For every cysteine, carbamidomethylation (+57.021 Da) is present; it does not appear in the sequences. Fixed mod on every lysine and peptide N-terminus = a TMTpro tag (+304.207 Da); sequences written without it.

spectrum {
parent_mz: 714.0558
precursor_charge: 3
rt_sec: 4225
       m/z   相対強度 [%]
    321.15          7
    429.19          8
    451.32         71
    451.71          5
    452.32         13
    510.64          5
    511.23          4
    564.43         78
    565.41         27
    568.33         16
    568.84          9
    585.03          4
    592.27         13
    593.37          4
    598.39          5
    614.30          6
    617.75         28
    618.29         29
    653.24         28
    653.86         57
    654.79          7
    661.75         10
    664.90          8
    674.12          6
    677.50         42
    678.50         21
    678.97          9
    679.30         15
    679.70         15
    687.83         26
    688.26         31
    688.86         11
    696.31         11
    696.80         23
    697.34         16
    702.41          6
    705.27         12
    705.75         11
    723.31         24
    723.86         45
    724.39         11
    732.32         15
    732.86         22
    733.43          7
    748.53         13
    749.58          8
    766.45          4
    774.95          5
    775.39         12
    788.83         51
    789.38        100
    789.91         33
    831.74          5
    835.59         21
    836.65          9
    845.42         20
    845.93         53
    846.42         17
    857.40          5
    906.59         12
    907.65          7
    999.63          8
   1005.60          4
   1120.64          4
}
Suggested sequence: DGDQHYDVASALIK
ID confidence: almost certain, 99%
Elemental formula: C82[13C]14H152N20[15N]4O30 | Calculated mass: 2139.1457 Da | Error: -0.1 ppm | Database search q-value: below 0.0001 | Neutral mass: 2139.146 Da | Order not shown by the fragments: D1-D3, Q4-H5
Fragment assignments: 451.32: y1; 564.43: y2; 677.50: y3; 748.53: y4; 835.59: y5; 906.59: y6; 1005.60: y7; 1120.64: y8; 775.39: y11(2+); 592.27: b3; 857.40: b5; 429.19: b5(2+); 568.33: b7(2+); 617.75: b8(2+); 653.24: b9(2+); 696.80: b10(2+); 732.32: b11(2+); 789.38: b12(2+); 845.42: b13(2+); 687.83: b10-H2O(2+); 723.31: b11-H2O(2+); 565.41: y2+i; 593.37: b3+i; 678.50: y3+i; 749.58: y4+i; 836.65: y5+i; 907.65: y6+i

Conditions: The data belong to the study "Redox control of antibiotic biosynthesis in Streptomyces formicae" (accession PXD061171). Species of origin: Streptomyces formicae. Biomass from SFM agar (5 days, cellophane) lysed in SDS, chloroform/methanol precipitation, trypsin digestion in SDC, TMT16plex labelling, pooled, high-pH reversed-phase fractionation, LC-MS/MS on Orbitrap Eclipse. The sample: material: whole-cell biomass; medium: SFM agar; time: 5 days growth. The protein sample was treated with trypsin for digestion. Fragment spectra were generated by CID and measured on Orbitrap Eclipse. MS2 resolution: low (0.5 m/z tolerance).